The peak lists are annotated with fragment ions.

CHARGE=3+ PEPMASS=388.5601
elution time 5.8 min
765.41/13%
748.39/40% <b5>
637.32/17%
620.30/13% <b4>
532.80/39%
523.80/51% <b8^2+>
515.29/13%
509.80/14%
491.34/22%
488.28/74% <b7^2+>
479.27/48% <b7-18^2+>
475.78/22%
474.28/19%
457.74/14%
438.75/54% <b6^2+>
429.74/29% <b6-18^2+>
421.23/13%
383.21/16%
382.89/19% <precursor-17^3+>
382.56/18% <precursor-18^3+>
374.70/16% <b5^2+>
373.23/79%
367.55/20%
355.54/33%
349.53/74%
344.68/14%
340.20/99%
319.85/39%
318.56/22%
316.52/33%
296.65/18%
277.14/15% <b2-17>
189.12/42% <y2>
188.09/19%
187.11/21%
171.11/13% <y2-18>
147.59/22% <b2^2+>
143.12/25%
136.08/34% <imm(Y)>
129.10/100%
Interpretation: HRYYKKVAV
How sure: 99%
PTMs: none
Chemical formula: C55H86N16O12
Explained intensity: 38%
Cleavages seen: 6 of 8
From protein: CCAAT/enhancer-binding protein zeta (CEBPZ, Q03701)
Taxon: Homo sapiens
Measured neutral mass: 1162.658 Da

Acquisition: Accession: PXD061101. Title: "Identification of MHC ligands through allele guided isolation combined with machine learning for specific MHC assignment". The sample material stems from Homo sapiens. W6/32 immunoprecipitation of MHC class I from CHAPS lysates, TFA elution, split onto C18 Sep-Pak with 5/20/35/50% ACN or sequential elution, C18 desalting; nanoLC (EASY-nLC 1200, C18-AQ, 44 min) on Orbitrap Exploris 480 / Q Exactive, DDA. Sample details: strain: LP-1; material: cell line MHC class I immunopeptides; extract: sequential acetonitrile elution (mix). No enzymatic digestion preceded the measurement of these peptides. The peptide ions were fragmented by HCD.